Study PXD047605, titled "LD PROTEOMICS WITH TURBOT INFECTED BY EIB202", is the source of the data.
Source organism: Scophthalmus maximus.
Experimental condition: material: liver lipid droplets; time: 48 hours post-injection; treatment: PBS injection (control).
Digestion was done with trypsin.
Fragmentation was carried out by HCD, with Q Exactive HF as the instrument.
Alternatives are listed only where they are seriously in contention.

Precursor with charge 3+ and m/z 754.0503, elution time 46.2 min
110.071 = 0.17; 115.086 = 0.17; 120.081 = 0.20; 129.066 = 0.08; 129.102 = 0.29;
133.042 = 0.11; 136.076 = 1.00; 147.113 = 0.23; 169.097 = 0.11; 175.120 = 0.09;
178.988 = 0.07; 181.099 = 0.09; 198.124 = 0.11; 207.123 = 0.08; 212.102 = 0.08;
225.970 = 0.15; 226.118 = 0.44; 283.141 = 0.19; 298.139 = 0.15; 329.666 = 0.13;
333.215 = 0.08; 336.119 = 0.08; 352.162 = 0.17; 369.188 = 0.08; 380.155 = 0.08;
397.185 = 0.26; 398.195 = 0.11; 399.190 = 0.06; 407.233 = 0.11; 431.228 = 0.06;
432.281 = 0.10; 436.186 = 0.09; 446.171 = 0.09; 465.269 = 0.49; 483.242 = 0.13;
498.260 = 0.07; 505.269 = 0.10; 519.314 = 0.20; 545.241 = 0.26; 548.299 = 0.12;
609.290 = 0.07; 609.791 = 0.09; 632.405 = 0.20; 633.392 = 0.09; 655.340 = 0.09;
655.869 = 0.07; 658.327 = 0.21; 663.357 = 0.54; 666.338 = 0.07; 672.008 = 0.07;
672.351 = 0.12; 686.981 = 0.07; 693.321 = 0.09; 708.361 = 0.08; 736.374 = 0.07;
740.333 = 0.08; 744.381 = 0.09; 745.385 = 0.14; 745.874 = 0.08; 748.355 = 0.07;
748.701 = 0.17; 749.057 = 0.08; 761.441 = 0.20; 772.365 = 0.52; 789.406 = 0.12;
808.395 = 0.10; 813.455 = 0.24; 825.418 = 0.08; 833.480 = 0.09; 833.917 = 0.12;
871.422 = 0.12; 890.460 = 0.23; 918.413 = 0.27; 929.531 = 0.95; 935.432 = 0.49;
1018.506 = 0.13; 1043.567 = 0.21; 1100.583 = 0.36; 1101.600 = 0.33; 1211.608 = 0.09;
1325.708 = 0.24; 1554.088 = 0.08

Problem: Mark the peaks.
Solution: 147.113 [y1], 333.215 [y3], 432.281 [y4], 519.314 [y5], 632.405 [y6], 761.441 [y7], 929.531 [y9], 465.269 [y9 2+], 1043.567 [y10], 1325.708 [y13], 663.357 [y13 2+], 446.171 [b4], 545.241 [b5], 658.327 [b6], 772.365 [b7], 935.432 [b8], 129.102 [y1-H2O], 736.374 [y14-NH3 2+], 181.099 [b2-CH4SO], 918.413 [b8-NH3], 169.097 [int(PA)], 198.124 [int(PQ-CO)], 212.102 [int(NP)], 226.118 [int(PQ)], 283.141 [int(PQG)], 298.139 [int(PAE)], 397.185 [int(PQGN)], 498.260 [int(PAELS)], 136.076 [imm(Y)]

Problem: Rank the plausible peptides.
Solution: M(+15.99)PSNVINYPQGNPAELSVSVK
Confidence: 99%
Next best: none